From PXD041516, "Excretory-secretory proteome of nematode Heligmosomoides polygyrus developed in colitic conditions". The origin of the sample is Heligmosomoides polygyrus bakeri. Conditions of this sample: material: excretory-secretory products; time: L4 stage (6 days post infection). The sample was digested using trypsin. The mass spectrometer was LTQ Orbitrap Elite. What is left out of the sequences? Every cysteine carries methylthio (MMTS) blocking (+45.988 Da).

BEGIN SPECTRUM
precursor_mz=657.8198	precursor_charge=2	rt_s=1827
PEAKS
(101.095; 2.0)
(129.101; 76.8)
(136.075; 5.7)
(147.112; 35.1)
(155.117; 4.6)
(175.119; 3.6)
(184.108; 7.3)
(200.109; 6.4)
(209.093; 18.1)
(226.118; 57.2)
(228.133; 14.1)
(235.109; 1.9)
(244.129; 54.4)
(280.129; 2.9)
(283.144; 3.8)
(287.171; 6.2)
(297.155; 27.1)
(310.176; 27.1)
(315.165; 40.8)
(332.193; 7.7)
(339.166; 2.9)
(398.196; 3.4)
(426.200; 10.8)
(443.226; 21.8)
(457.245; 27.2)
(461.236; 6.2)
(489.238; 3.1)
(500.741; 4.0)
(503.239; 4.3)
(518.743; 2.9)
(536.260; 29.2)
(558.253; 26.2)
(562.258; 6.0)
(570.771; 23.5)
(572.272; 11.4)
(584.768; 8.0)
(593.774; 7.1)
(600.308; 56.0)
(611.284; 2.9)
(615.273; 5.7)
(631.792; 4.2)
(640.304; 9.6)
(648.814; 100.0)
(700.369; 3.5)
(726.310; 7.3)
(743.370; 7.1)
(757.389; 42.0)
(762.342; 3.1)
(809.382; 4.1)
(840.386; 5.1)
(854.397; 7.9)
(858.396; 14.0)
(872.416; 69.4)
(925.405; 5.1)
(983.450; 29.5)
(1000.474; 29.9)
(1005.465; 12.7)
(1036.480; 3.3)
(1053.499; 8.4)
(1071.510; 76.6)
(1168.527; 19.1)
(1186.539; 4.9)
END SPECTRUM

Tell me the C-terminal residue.
K (lysine).

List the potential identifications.
DKAQN[+0.9840]GKDFYK
Match confidence: 99%

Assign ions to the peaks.
| m/z | ion |
|---|---|
| 648.81 | prec-H2O^2 |
| 129.10 | y(1)-H2O |
| 1071.51 | y(9) |
| 872.42 | y(7) |
| 226.12 | b(2)-H2O |
| 600.31 | y(10)^2 |
| 244.13 | b(2) |
| 757.39 | y(6) |
| 315.17 | b(3) |
| 147.11 | y(1) |
| 1000.47 | y(8) |
| 983.45 | y(8)-NH3 |
| 536.26 | y(9)^2 |
| 457.25 | y(3) |
| 310.18 | y(2) |
| 297.16 | b(3)-H2O |
| 558.25 | b(5) |
| 443.23 | b(4) |
| 1168.53 | b(10) |
| 858.40 | b(8) |
| 1005.47 | b(9) |
| 572.27 | y(4) |
| 426.20 | b(4)-NH3 |
| 1053.50 | y(9)-H2O |
| 584.77 | b(10)^2 |
| 854.40 | y(7)-H2O |
| 743.37 | b(7) |
| 287.17 | a(3) |
| 136.08 | immonium Y |
| 615.27 | b(6) |
| 840.39 | b(8)-H2O |
| 503.24 | b(9)^2 |
| 500.74 | y(8)^2 |
| 700.37 | y(5) |

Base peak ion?
The ion at m/z 648.814 is prec-H2O^2, corresponding to the whole peptide after loss of water.

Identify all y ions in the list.
y1, y2, y3, y4, y5, y6, y7, y8, y9 and y10.

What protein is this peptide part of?
GLOBIN domain-containing protein (HPBE_LOCUS208, A0A183F277), residues 20 to 30.